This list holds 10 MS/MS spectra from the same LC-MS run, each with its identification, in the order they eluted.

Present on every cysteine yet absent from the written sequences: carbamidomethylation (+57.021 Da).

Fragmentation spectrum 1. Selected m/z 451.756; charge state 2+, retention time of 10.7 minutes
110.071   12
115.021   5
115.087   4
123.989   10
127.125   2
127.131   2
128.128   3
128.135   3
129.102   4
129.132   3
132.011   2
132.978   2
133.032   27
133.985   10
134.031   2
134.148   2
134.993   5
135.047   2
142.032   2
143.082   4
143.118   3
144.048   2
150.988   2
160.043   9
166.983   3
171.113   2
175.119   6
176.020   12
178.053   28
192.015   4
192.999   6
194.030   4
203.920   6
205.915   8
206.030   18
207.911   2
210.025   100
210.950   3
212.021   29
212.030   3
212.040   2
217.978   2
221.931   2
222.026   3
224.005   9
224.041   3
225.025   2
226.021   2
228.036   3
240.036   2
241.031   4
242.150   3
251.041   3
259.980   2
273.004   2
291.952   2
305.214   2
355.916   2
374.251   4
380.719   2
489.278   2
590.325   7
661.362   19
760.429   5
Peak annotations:
y6: 661.362
y5: 590.325
y1: 175.119
y7: 760.429
a2: 115.087
b2: 143.082
y3: 374.251
b3: 242.150
y7 2+: 380.719
y4: 489.278
Best match: AAVATDAKR 90%
Elemental formula: C37H67N13O13
Matched intensity: 13%
Organism: Mus musculus
Precursor neutral mass: 901.497 Da

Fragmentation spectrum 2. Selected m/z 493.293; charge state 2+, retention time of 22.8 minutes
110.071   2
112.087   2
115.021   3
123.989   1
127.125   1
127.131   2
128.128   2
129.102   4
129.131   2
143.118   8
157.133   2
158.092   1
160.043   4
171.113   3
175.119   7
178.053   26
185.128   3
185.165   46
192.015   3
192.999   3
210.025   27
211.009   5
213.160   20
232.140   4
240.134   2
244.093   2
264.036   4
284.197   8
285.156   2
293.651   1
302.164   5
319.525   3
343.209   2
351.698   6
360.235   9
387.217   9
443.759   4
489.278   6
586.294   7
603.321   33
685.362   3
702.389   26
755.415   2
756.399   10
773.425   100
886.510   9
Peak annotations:
y7: 773.425
a2: 185.165
y5: 603.321
y6: 702.389
b2: 213.160
y7-NH3: 756.399
y3: 360.235
y8: 886.510
y7 2+: 387.217
b3: 284.197
int(AV-CO): 143.118
y5-NH3: 586.294
y1: 175.119
y4: 489.278
y6 2+: 351.698
y5 2+: 302.164
y8 2+: 443.759
y2: 232.140
int(IA): 185.128
int(AV): 171.113
y6-NH3: 685.362
int(NE): 244.093
int(IA-CO): 157.133
int(AVN): 285.156
y3-NH3: 343.209
imm. R-NH3: 112.087
y7-H2O: 755.415
y5-NH3 2+: 293.651
y1-NH3: 158.092
Best match: VIAVNEKGR 99%
Elemental formula: C42H76N14O13
Matched intensity: 79%
Precursor neutral mass: 984.571 Da

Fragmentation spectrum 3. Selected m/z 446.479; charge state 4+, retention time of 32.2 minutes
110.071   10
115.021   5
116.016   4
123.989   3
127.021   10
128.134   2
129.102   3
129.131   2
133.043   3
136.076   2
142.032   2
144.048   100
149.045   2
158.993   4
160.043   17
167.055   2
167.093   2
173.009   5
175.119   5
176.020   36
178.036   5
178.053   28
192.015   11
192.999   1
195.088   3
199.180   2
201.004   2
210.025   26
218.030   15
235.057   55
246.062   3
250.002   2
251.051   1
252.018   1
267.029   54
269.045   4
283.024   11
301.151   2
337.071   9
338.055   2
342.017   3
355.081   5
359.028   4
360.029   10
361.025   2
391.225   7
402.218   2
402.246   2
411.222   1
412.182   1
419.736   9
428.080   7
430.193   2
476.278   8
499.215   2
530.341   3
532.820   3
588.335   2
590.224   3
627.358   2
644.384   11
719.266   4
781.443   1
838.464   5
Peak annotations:
y5: 644.384
imm. H: 110.071
y7 2+: 419.736
y8 2+: 476.278
y6 2+: 391.225
y7: 838.464
y1: 175.119
b6: 719.266
y4: 530.341
imm. C(cam): 133.043
b5: 590.224
y9 2+: 532.820
b4: 430.193
y3: 402.246
y10-H2O 2+: 588.335
b3: 301.151
y5-NH3: 627.358
y6: 781.443
y7-NH3 2+: 411.222
b4-H2O: 412.182
Best match: KGDECELLGHNKNIR 90%
Elemental formula: C73H123N25O25S
Matched intensity: 15%
Organism: Mus musculus
Precursor neutral mass: 1781.887 Da

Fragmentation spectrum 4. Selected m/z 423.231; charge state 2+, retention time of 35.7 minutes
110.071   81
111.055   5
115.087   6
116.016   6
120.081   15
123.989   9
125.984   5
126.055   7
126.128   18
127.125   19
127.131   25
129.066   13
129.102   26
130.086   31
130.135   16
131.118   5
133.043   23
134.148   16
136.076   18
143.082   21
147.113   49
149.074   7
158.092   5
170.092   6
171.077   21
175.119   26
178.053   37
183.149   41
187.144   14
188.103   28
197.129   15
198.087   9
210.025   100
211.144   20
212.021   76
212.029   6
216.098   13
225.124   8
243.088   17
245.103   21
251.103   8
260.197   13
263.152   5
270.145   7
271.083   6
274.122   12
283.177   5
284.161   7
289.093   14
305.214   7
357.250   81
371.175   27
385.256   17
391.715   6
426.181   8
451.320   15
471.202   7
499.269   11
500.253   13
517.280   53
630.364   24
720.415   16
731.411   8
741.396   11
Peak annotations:
y3: 357.250
y4: 517.280
y1: 147.113
y1-NH3: 130.086
a2: 188.103
int(LCP): 371.175
y1-H2O: 129.102
y5: 630.364
imm. C(cam): 133.043
y2: 260.197
b2: 216.098
y4-NH3: 500.253
y4-H2O: 499.269
b2-H2O: 198.087
y6: 731.411
b4-H2O: 471.202
Best match: NTLCPIK 99%
Elemental formula: C36H64N10O11S
Matched intensity: 33%
Organism: Mus musculus
Precursor neutral mass: 844.447 Da

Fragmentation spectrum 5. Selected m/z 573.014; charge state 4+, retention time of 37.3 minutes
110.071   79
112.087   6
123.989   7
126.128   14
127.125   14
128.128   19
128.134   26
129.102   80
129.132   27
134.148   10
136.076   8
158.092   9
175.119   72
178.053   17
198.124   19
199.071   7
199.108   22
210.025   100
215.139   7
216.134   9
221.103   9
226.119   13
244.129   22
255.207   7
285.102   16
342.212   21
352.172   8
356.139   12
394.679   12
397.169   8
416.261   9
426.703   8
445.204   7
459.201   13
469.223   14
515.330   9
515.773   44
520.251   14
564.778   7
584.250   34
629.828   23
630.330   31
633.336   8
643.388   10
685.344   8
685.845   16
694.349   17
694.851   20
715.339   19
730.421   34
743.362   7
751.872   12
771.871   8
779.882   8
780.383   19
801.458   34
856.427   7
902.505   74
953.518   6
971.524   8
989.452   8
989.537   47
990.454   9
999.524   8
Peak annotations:
imm. H: 110.071
y1: 175.119
y8 2+: 515.773
b5: 584.250
y10 2+ isotope: 630.330
y10 2+: 629.828
y11 2+ isotope: 694.851
y11 2+: 694.349
b2: 285.102
b5-CH4SO: 520.251
b4: 469.223
b3: 356.139
y1-NH3: 158.092
b2-CH4SO: 221.103
y11-H2O 2+: 685.344
y13 2+: 779.882
y9-NH3 2+: 564.778
imm. R-NH3: 112.087
Best match: HM[+15.9949]ALDM[+15.9949]GNEIDTQNRQIDR 99%
Elemental formula: C90H149N31O35S2
Matched intensity: 33%
Organism: Mus musculus
Precursor neutral mass: 2288.027 Da

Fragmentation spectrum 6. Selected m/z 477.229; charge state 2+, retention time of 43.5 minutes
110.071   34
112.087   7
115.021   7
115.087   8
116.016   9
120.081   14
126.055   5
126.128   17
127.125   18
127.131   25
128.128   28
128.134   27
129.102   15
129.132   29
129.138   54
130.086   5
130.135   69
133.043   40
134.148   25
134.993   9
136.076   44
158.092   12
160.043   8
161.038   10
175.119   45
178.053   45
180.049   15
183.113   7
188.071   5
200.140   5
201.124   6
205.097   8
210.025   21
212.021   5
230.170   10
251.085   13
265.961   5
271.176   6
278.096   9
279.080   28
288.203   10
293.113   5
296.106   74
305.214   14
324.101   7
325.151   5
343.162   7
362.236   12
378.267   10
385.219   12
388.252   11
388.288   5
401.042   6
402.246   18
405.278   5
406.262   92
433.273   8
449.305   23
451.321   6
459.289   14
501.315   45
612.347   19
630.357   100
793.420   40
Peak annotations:
y5: 630.357
a2: 296.106
y4: 501.315
y1: 175.119
imm. Y: 136.076
a1: 133.043
y6: 793.420
y5-H2O: 612.347
y3: 402.246
y1-NH3: 158.092
y3-NH3: 385.219
y2: 288.203
b2: 324.101
int(EVN): 343.162
imm. R-NH3: 112.087
y2-NH3: 271.176
int(EVN-H2O): 325.151
Best match: CYEVNLR 99%
Elemental formula: C40H64N12O13S
Matched intensity: 38%
Organism: Mus musculus
Precursor neutral mass: 952.443 Da

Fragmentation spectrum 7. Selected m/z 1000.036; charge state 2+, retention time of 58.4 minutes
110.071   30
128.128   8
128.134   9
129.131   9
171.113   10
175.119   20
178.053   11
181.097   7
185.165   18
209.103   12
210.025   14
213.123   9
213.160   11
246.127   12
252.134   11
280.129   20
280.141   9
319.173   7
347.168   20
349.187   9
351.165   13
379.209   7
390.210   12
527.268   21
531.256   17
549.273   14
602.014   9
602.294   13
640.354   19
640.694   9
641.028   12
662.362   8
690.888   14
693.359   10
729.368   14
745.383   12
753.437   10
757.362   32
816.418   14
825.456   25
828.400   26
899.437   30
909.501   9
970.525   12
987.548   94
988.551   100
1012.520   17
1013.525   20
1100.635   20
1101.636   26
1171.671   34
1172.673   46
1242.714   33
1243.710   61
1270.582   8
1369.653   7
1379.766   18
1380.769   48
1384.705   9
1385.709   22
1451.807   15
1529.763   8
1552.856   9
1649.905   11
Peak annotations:
y9 isotope: 988.551
y9: 987.548
y11 isotope: 1172.673
y11: 1171.671
y12: 1242.714
b8: 757.362
b10: 899.437
imm. H: 110.071
y10 isotope: 1101.636
b9: 828.400
y5: 527.268
b3: 280.129
b11 isotope: 1013.525
y1: 175.119
y10: 1100.635
y6: 640.354
y13: 1379.766
b11: 1012.520
b6-H2O: 531.256
a8: 729.368
b4: 351.165
b7-H2O: 602.294
y4: 390.210
int(AH): 209.103
y9-NH3: 970.525
a3: 252.134
y7: 753.437
int(AHA): 280.141
y3: 319.173
Best match: [-17.0265]-QAPAPTAHAALPHLLHASGR 99%
Elemental formula: C89H139N29O24
Matched intensity: 60%
Organism: Mus musculus
Precursor neutral mass: 1998.057 Da

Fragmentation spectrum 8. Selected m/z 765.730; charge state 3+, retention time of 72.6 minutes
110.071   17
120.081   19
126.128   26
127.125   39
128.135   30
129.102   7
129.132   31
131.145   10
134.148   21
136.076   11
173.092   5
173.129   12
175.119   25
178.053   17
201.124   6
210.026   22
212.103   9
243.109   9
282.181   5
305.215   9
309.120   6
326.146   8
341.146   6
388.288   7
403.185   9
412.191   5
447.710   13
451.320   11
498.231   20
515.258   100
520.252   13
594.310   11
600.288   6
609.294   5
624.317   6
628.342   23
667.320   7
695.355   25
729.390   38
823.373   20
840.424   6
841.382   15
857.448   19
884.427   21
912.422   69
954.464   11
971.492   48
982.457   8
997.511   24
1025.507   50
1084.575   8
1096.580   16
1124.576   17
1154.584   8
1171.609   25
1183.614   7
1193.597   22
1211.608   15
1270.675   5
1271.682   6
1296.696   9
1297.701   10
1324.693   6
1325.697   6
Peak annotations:
y4: 515.258
b8: 912.422
b9: 1025.507
y8: 971.492
y6: 729.390
y10: 1171.609
y1: 175.119
a9: 997.511
y5: 628.342
b11-H2O: 1193.597
a8: 884.427
y4-NH3: 498.231
b7-H2O: 823.373
imm. F: 120.081
y7: 857.448
b10: 1124.576
a10: 1096.580
b11: 1211.608
b7: 841.382
b8-H2O 2+: 447.710
b4: 520.252
int(SI-CO): 173.129
imm. Y: 136.076
y8-NH3: 954.464
a12 isotope: 1297.701
int(NQ): 243.109
int(PN): 212.103
a12: 1296.696
y9: 1084.575
y10-NH3: 1154.584
a11: 1183.614
b5: 667.320
int(SI): 201.124
int(PNE): 341.146
b12 isotope: 1325.697
y7-NH3: 840.424
b12: 1324.693
y11 isotope: 1271.682
y11: 1270.675
b7-H2O 2+: 412.191
Best match: RYAEFSSALVSINQTIPNER 99%
Elemental formula: C100H159N29O33
Matched intensity: 69%
Organism: Mus musculus
Precursor neutral mass: 2294.168 Da

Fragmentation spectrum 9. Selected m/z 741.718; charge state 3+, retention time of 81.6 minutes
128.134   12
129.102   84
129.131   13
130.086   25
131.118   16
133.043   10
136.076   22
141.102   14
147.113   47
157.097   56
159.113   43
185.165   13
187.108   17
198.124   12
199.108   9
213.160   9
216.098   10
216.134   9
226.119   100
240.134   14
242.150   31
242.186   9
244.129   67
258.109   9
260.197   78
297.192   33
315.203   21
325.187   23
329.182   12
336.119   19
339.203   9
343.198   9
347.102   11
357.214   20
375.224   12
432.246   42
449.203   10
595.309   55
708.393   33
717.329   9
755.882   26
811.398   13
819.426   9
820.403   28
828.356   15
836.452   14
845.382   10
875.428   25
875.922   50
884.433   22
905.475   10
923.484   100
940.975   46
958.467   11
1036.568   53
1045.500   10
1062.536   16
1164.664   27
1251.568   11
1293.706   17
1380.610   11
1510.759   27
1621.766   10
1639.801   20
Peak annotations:
b3-H2O: 226.119
y8: 923.484
a2: 129.102
y2: 260.197
b3: 244.129
b2: 157.097
y5: 595.309
y9: 1036.568
y15-NH3 2+: 875.922
y1: 147.113
y16 2+: 940.975
int(SV-CO): 159.113
y4: 432.246
y6: 708.393
int(LQ): 242.150
y14 2+: 820.403
y13: 1510.759
y10: 1164.664
y13 2+: 755.882
y1-NH3: 130.086
y15-H2O 2+: 875.428
b4-H2O: 325.187
y15 2+: 884.433
imm. Y: 136.076
a4: 315.203
y3-H2O: 357.214
y14: 1639.801
int(YGD): 336.119
y11: 1293.706
int(SV): 187.108
y19 2+: 1062.536
y7: 836.452
y14-H2O 2+: 811.398
int(VL-CO): 185.165
y3: 375.224
int(ISQ): 329.182
int(EGC): 347.102
int(SQ): 216.098
y8-H2O: 905.475
int(LYGD): 449.203
imm. C(cam): 133.043
int(QE): 258.109
y2-H2O: 242.186
int(VL): 213.160
y7-NH3: 819.426
b4: 343.198
a3: 216.134
Best match: VGSVLQEGCEKISQLYGDLK 99%
Elemental formula: C96H159N25O33S
Matched intensity: 87%
Organism: Mus musculus
Precursor neutral mass: 2222.132 Da

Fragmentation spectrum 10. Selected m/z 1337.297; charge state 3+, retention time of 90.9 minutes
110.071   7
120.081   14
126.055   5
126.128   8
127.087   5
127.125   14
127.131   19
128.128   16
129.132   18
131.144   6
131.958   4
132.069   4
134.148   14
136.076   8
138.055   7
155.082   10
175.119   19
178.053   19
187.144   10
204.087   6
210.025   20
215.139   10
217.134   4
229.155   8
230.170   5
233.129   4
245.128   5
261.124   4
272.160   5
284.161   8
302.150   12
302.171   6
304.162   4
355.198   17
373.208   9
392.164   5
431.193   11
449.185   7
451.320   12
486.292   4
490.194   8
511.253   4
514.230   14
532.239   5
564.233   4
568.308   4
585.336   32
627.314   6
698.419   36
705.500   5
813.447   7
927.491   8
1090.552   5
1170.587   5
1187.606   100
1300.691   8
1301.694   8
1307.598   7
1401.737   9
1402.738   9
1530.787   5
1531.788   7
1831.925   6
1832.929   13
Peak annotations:
y10: 1187.606
y6: 698.419
y5: 585.336
y1: 175.119
b4-H2O: 355.198
imm. F: 120.081
y16 isotope: 1832.929
int(FGP): 302.150
int(PGFE): 431.193
a2: 187.144
int(GP): 155.082
b2: 215.139
y12 isotope: 1402.738
y12: 1401.737
b4: 373.208
y8: 927.491
y11 isotope: 1301.694
int(PYND): 490.194
imm. Y: 136.076
b3-H2O: 284.161
y11: 1300.691
y13 isotope: 1531.788
int(GPFM[+15.9949]): 449.185
y7: 813.447
y16: 1831.925
b3: 302.171
int(PFM[+15.9949]): 392.164
y13: 1530.787
int(GP-CO): 127.087
y9: 1090.552
int(PGFET): 532.239
y10-NH3: 1170.587
int(LSA): 272.160
int(PF): 245.128
y5-NH3: 568.308
int(PF-CO): 217.134
b5: 486.292
int(PY): 261.124
int(PY-CO): 233.129
int(PTSYD): 564.233
y2: 304.162
Best match: TLSAISSSTDPTSYDGFGPFM[+15.9949]PGFETIPYNDLPALER 90%
Elemental formula: C180H265N41O61S
Matched intensity: 67%
Organism: Mus musculus
Precursor neutral mass: 4008.869 Da

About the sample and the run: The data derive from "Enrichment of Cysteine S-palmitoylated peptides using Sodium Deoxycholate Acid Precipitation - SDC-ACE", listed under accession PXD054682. Species in the dataset: Acyrthosiphon pisum and Mus musculus. Conditions of this sample: material: tissue membrane protein fraction (pooled TMT mix of six tissues); tmt channels: kidney, heart, brain, liver, brown adipose tissue, white adipose tissue (2 replicates each), tissue mixture; extract: SDC-ACE enriched de-palmitoylated peptides; method: TMTpro labelling, high pH RP fractionation, Orbitrap Exploris 480, HCD; fraction: high pH fraction 02. Proteolysis was carried out with trypsin. MS2 fragmentation method: HCD.